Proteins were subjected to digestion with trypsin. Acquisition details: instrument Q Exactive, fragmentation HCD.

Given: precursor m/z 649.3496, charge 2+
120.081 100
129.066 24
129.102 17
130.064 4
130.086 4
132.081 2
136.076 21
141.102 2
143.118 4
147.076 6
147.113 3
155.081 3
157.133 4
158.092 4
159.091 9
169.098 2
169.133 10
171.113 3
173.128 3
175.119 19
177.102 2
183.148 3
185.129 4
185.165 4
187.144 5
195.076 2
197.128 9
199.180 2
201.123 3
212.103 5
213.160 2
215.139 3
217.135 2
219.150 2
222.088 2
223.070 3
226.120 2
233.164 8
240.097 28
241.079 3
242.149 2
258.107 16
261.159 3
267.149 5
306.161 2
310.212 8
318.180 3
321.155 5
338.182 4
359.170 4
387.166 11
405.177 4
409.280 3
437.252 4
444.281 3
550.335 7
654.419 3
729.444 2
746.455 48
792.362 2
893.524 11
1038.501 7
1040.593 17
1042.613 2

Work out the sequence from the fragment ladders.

Converting the precursor at m/z 649.3496 (2+) to neutral mass gives 1296.685 Da.

y ladder as read from the C-terminus, with water plus a proton (19.018) as the base:
y1 175.119: +156.101 = R
y2 338.182: +163.063 = Y
y3 437.252: +99.070 = V
y4 550.335: +113.083 = L/I
y6 746.455: +196.120 = possibly P + V
y7 893.524: +147.069 = F
y8 1040.593: +147.069 = F
Interval from the last y ion to the full peptide (MH+): 257.10 = possibly A + W, or E + Q

b series (read from the N-terminus; start 1.007, a proton):
b2 258.107: +257.100 = possibly A + W, or E + Q
b3 405.177: +147.070 = F

These steps get as far as (257.100 Da)FF(196.120 Da)LVYR, leaving the gaps open. I and L are not distinguished.

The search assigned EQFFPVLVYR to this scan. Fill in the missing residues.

257.100 = EQ (calculated 257.101)
196.120 = PV (calculated 196.121)
Its calculated mass is 1296.687 Da, and the precursor gives 1296.685.

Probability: 0.99
Identified fragments: 120.081 imm. F; 136.076 imm. Y; 158.092 y1-NH3; 169.133 PV-CO internal; 175.119 y1; 185.165 VL-CO internal; 197.128 PV internal; 213.160 VL internal; 240.097 b2-H2O; 241.079 b2-NH3; 258.107 b2; 310.212 PVL internal; 321.155 y2-NH3; 338.182 y2; 387.166 b3-H2O; 405.177 b3; 409.280 PVLV internal; 437.252 y3; 550.335 y4; 746.455 y6; 893.524 y7; 1040.593 y8